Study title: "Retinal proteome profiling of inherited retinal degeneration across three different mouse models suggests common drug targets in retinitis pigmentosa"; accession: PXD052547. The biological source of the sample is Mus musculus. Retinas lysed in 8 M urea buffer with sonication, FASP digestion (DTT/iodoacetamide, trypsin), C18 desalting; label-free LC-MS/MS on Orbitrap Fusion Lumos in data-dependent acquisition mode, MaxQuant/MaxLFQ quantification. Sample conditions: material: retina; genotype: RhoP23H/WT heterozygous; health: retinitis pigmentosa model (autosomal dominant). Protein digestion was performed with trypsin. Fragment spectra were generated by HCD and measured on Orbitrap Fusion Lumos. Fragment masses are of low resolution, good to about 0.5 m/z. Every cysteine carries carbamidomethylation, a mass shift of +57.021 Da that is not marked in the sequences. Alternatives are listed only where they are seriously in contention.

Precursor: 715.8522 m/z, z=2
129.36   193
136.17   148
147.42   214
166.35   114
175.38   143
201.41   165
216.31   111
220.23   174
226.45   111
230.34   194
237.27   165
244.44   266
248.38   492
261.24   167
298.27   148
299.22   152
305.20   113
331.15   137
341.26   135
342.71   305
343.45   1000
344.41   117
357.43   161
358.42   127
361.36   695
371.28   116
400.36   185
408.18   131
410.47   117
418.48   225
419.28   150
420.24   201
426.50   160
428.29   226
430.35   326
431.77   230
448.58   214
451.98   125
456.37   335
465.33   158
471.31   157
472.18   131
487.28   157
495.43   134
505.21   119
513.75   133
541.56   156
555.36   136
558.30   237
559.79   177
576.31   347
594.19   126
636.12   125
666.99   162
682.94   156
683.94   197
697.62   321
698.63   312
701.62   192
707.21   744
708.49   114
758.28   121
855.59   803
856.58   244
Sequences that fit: {"CSLSQPGPSVSSPK": "near certain, 99%"}
PTMs: only the fixed ones
Chemical formula: C59H99N17O22S
Precursor error: +1.9 ppm
Bonds covered: 9 of 13
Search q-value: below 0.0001
Protein: Nesprin-1 (Syne1, Q6ZWR6)
Observed mass: 1429.690 Da
Stretches of unproven order: P6-G7, P8-V10
Peak labels: 343.45 [b3-18]; 855.59 [y9]; 707.21 [parent-18^2]; 361.36 [b3]; 248.38 [b2]; 576.31 [b5]; 430.35 [b4-18]; 244.44 [y2]; 856.58 [y9 13C]; 418.48 [y4]; 147.42 [y1]; 448.58 [b4]; 230.34 [b2-18]; 129.36 [y1-18]; 701.62 [y7]; 220.23 [a2]; 636.12 [y13^2]; 226.45 [y2-18]